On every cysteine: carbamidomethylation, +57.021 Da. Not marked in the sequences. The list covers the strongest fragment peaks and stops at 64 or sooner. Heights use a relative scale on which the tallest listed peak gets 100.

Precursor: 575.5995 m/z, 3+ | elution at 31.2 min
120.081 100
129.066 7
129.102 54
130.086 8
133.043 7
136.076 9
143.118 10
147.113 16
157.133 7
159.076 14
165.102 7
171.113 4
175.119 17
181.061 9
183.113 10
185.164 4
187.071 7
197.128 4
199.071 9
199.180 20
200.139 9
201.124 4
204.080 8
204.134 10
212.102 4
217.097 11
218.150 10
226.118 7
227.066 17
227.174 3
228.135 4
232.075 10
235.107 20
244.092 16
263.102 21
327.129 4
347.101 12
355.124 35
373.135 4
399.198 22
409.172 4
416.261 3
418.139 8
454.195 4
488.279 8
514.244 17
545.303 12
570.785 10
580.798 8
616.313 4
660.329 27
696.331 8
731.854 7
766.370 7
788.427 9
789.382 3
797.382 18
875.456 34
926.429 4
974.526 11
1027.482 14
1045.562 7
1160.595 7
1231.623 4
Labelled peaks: Imm-F 120.081; Imm-C(cam) 133.043; y1 175.119; a2 235.107; b2 263.102; int DAC 347.101; y3 416.261; int DACA 418.139; y4 545.303; y10++ 580.798; y11++ 616.313; y5 660.329; y12++ 696.331; y13++ 731.854; y6 788.427; y7 875.456; y8 974.526; y9 1045.562; y10 1160.595; y11 1231.623
Peptide: FDACADAVSKDELQR
Match probability: 99%
Formula: C71H113N21O27S
Calculated monoisotopic mass: 1723.7835 Da
Bonds covered: 12 of 14
From protein: Ceramide transfer protein (CERT1, Q9Y5P4)
Position in protein: 182-196
Protein's organism: Homo sapiens
Precursor neutral mass: 1723.777 Da

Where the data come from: In terms of species, the sample is from Homo sapiens. Experimental condition: clinical group: rheumatoid arthritis; material: CD14+ monocytes; treatment: tocilizumab; time: 4 months; method: LC-MS/MS Q Exactive. These are HCD spectra.